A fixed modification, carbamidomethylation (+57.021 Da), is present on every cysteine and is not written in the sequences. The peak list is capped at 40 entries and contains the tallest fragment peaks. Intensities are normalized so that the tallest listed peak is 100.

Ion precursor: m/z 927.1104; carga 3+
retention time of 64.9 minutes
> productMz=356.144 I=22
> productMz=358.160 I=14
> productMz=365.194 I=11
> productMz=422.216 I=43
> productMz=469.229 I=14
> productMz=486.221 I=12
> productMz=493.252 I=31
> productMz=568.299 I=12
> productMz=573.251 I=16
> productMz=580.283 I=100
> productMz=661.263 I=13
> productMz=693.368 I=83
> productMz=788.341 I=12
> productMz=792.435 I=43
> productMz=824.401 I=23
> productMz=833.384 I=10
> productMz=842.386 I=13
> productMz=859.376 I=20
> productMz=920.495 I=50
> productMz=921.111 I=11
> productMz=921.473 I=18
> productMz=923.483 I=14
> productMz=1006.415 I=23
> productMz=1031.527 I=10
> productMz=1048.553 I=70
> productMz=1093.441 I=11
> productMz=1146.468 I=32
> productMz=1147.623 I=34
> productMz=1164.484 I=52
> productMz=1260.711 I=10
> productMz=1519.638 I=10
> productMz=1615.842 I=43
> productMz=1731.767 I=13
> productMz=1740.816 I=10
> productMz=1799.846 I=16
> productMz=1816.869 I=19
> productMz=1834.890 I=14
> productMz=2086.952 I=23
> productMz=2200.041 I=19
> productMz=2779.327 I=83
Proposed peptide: DLEQSSQAM[Oxidation]SAPEELVQQVLSAGW[Trp->Kynurenin]R, probability 0.85
Mass error: -1.3 ppm; Matched intensity: 85%; Bonds covered: 18 of 24; Measured neutral mass: 2778.309 Da
Peak labels:
internal PEE 356.144
b3 358.160
y2 365.194
y3 422.216
internal PEEL 469.229
b4 486.221
y4 493.252
internal PEELV 568.299
b5 573.251
y5 580.283
y6 693.368
b7 788.341
y7 792.435
b8 859.376
y8 920.495
prec-H2O 3+ 921.111
b9 1006.415
y9-NH3 1031.527
y9 1048.553
b10 1093.441
b11-H2O 1146.468
y10 1147.623
b11 1164.484
y11 1260.711
y14 1615.842
b16 1731.767
b19 2086.952
b20 2200.041
prec 2779.327

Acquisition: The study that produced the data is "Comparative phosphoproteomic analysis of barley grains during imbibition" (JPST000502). Embryos from imbibed half-grains were extracted in 8 M urea, digested with Lys-C and trypsin, and SDB-XC desalted. Phosphopeptides were enriched by HAMMOC titania tips and analysed by LC-MS/MS on a TripleTOF 5600. Recorded for this sample: organism: Hordeum vulgare; strain: Golden Promise; material: embryo; extract: phosphopeptide enrichment (HAMMOC, titania). The peptides result from digestion with trypsin. Instrument: TripleTOF 5600.